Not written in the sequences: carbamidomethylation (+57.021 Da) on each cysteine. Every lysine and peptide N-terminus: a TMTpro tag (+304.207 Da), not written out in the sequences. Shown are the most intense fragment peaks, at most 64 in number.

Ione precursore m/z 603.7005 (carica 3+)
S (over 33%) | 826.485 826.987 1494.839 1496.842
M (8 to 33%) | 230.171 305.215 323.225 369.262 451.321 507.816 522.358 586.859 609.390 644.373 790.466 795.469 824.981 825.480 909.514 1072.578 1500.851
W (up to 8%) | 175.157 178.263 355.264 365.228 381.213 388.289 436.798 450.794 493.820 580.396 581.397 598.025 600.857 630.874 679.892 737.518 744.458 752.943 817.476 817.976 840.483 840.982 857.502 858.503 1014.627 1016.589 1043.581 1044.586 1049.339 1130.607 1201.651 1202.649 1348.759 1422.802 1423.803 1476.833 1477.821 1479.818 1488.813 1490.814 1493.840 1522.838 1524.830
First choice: KYNWSAK, very high
Modified residues: only the fixed ones
Formula: C66[13C]21H136N14[15N]6O20
Monoisotopic mass: 1808.0766 Da
Precursor mass error: +1.7 ppm
Explained intensity: 23%
Bonds covered: 6 of 6
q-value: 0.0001
Protein match: Large ribosomal subunit protein eL37 (Rpl37, Q9D823)
Protein positions: 46-52
Annotation: {"305.215": "cleaved tag", "369.262": "b1(2+)", "450.794": "b2(2+)", "451.321": "y1", "507.816": "b3(2+)", "522.358": "y2", "598.025": "p-NH3(3+)", "600.857": "b4(2+)", "609.390": "y3", "644.373": "b5(2+)", "679.892": "b6(2+)", "737.518": "b1", "795.469": "y4", "909.514": "y5", "1014.627": "b3", "1072.578": "y6"}

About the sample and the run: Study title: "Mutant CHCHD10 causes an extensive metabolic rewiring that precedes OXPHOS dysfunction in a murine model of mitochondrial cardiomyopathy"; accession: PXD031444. Source organism: Mus musculus. Sample details: material: heart. The peptides come from proteins digested with trypsin. Instrument: Orbitrap Fusion Lumos; fragmentation: HCD.